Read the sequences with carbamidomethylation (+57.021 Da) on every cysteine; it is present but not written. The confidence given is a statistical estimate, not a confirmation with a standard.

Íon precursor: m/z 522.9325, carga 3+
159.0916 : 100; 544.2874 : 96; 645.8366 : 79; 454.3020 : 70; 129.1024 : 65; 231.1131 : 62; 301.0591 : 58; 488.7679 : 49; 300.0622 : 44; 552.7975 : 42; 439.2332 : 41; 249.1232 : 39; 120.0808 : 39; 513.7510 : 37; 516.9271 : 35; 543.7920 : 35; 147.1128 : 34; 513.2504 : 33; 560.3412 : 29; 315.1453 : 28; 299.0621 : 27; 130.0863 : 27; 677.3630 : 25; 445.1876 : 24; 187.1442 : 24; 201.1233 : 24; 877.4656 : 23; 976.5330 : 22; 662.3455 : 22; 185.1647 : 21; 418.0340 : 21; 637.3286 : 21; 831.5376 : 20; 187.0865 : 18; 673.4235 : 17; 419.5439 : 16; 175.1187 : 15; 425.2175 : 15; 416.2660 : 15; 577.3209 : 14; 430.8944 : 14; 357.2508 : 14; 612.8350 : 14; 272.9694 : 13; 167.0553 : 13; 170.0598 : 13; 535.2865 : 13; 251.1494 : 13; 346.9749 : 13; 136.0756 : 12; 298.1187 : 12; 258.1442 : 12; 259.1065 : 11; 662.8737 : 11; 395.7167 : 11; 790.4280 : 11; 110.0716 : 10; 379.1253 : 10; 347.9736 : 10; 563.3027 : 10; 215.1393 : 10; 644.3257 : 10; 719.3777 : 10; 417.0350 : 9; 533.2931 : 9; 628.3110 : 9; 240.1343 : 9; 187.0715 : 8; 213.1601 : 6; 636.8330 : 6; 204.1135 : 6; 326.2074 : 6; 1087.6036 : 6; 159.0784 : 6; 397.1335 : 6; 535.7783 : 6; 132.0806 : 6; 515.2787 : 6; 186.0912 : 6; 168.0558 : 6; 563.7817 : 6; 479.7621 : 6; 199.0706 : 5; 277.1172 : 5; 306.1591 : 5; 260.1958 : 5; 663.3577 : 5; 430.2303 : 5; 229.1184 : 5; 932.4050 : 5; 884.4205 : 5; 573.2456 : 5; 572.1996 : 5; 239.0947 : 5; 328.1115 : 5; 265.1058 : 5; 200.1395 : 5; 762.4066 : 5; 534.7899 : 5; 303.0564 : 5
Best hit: EFWQVSKEEKEK (confident)
Mods: none
Theoretical neutral mass: 1565.7726 Da
Share of listed intensity explained: 48%
Cleavages seen: 8 of 11
Taxon: Homo sapiens
Measured neutral mass: 1565.776 Da
Marked peaks: 120.0808 immonium F, 129.1024 y1-H2O, 130.0863 y1-NH3, 147.1128 y1, 159.0916 immonium W, 249.1232 a2, 258.1442 y2-H2O, 259.1065 b2-H2O, 277.1172 b2, 315.1453 internal WQ, 395.7167 y6^2, 430.2303 y7-H2O^2, 430.8944 y10^3, 439.2332 y7^2, 445.1876 b3-H2O, 479.7621 y8-H2O^2, 488.7679 y8^2, 515.2787 y4-H2O, 516.9271 p-H2O^3, 533.2931 y4, 543.7920 y9-H2O^2, 544.2874 y9-NH3^2, 552.7975 y9^2, 573.2456 b4-H2O, 636.8330 y10-H2O^2, 637.3286 y10-NH3^2, 644.3257 y5-H2O, 645.8366 y10^2, 719.3777 y11^2, 790.4280 y6, 877.4656 y7, 976.5330 y8

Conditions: Sample origin: Homo sapiens. Spectra were acquired by HCD fragmentation.